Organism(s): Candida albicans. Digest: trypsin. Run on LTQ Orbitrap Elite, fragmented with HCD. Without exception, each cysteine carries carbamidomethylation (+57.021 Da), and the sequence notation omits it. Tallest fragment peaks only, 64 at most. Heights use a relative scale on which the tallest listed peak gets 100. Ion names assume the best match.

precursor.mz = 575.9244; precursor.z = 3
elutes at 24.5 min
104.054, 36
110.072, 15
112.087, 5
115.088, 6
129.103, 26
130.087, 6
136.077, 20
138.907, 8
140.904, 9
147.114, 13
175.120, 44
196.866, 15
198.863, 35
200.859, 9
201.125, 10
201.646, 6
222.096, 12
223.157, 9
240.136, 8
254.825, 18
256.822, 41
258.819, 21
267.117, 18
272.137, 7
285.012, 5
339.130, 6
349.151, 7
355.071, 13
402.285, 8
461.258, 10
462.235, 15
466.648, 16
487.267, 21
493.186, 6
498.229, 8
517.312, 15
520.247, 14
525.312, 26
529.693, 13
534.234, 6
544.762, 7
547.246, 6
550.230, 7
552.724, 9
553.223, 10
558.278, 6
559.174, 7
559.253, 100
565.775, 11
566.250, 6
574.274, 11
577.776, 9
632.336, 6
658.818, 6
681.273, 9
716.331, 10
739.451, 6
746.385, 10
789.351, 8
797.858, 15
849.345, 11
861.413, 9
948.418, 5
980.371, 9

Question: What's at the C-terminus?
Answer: Arginine (R).

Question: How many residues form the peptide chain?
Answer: Residues: 14.

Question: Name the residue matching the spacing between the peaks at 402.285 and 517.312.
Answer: The gap amounts to 115.027; the matching residue is aspartate (D) at residue mass 115.027.

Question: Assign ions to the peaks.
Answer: 175.12 y1 +R; 402.29 y3 +VK; 201.65 y3^2; 517.31 y4 +D; 632.34 y5 +D; 746.39 y6 +N; 861.41 y7 +D; 658.82 y11^2; 716.33 y12^2 +D; 797.86 y13^2 +Y; 681.27 b5; 789.35 y13-NH3^2; 267.12 a2; 550.23 int. YDRD; 104.05 imm M; 112.09 imm R-NH3; 136.08 imm Y

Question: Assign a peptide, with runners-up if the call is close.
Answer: MYDRDPSDNDDVKR
Chance of being right: 99%
Lower-ranked matches: none

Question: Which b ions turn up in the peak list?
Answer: b5.